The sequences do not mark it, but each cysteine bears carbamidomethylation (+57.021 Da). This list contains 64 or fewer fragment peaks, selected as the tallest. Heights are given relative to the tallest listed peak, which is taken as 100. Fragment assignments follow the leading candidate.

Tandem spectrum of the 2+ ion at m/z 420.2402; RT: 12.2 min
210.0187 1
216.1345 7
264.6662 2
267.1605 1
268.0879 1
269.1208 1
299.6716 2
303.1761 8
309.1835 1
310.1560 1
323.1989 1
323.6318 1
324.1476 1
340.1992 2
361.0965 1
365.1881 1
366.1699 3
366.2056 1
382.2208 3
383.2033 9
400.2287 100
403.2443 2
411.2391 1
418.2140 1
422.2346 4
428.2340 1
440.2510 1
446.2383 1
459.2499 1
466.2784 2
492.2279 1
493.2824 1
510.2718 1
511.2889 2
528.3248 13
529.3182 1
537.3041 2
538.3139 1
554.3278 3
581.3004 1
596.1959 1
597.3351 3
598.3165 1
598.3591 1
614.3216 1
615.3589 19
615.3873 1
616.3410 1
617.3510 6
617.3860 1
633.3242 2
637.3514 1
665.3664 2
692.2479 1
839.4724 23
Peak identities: 400.23 -> y(3) | 839.47 -> precursor | 615.36 -> y(5) | 528.32 -> y(4) | 383.20 -> y(3)-17 | 303.18 -> y(2) | 216.13 -> int(SK) | 422.23 -> b(4)-18 | 382.22 -> y(3)-18 | 299.67 -> y(5)-17(2+) | 537.30 -> b(5) | 264.67 -> y(4)(2+) | 665.37 -> b(6) | 411.24 -> precursor-18(2+) | 440.25 -> b(4)
Assignment: [Gln->pyro-Glu]-QLSKPQR, 99%
Modifications: cyclisation to pyroglutamate on the N-terminus; Calculated monoisotopic mass: 838.4661 Da; Precursor error: -0.3 ppm; Explained intensity: 77%; Backbone bonds with an ion: 5 of 6; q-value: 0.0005; Protein: UrcA family protein (CCNA_03906, A0A0H3IFN4); Taxon: Caulobacter vibrioides; Order not fixed by the main ion series: Q1-L2

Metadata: The biological source of the sample is Caulobacter vibrioides NA1000. Recorded for this sample: strain: NA1000; medium: PYE. Proteins were subjected to digestion with trypsin. Tandem mass spectra were obtained on timsTOF Pro.